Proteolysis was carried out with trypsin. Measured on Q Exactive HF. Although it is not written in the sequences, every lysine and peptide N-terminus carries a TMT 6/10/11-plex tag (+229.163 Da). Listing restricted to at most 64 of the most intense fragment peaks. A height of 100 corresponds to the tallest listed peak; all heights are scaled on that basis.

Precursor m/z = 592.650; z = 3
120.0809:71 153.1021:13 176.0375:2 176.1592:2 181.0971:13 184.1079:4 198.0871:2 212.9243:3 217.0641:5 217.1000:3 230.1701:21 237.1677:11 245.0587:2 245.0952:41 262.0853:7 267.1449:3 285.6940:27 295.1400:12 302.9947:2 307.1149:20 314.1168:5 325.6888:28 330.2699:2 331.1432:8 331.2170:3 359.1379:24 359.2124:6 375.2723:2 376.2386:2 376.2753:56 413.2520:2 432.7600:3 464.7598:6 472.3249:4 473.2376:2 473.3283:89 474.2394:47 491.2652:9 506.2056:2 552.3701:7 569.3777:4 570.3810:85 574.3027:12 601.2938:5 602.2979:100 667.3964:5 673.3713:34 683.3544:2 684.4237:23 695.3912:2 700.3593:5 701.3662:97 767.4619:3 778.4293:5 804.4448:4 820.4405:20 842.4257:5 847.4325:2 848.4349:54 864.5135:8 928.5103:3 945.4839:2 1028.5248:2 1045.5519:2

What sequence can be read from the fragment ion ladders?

The precursor ion (m/z 592.650, charge 3+) has a neutral mass of 1774.928 Da.

y fragments, read from the C-terminus, starting with one water and one proton (19.018):
y1 376.2753: +357.2575 = K(+229.16)
y2 473.3283: +97.0530 = P
y3 570.3810: +97.0527 = P
y4 684.4237: +114.0427 = N
y6 928.5103: +244.0866 = tentatively D + E, or M(+15.99) + P, order unknown
From the last y ion to the whole peptide (MH+): 847.43 = a stretch of undetermined residues

b series, read from the N-terminus, starting from a proton (1.007):
b1 359.2124: +358.2051 = E with the terminal +229.16
b2 474.2394: +115.0270 = D
b3 602.2979: +128.0585 = Q
b4 701.3662: +99.0683 = V
b5 848.4349: +147.0687 = F
b6 945.4839: +97.0490 = P

Given the precursor mass, the b ion at 945.4839 and the y ion at 684.4237 break bonds that are 147.04 apart: M(+15.99)

Record: peptide EDQVFPM(ox)NPPK, matched; mass 1774.933 Da, calculated.

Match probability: 99%
Peak identities: b3 (602.2979) | b4 (701.3662) | y2 (473.3283) | y3 (570.3810) | immonium F (120.0809) | y1 (376.2753) | b5 (848.4349) | b2 (474.2394) | int PM(ox) (245.0952) | a4 (673.3713) | y3++ (285.6940) | int PM(ox)N (359.1379) | y4 (684.4237) | tag ion (230.1701) | a5 (820.4405) | a3 (574.3027) | y2++ (237.1677) | y6-CH4SO (864.5135) | y3-H2O (552.3701) | int M(ox)N (262.0853) | b1 (359.2124) | y6++ (464.7598) | y10-H2O++ (700.3593) | y4-NH3 (667.3964) | y5-CH4SO (767.4619) | y6 (928.5103) | y6-CH4SO++ (432.7600) | int PM(ox)-CO (217.1000) | a1 (331.2170) | b7-CH4SO (1028.5248) | b6 (945.4839) | b4-H2O (683.3544) | int FPM(ox)N (506.2056)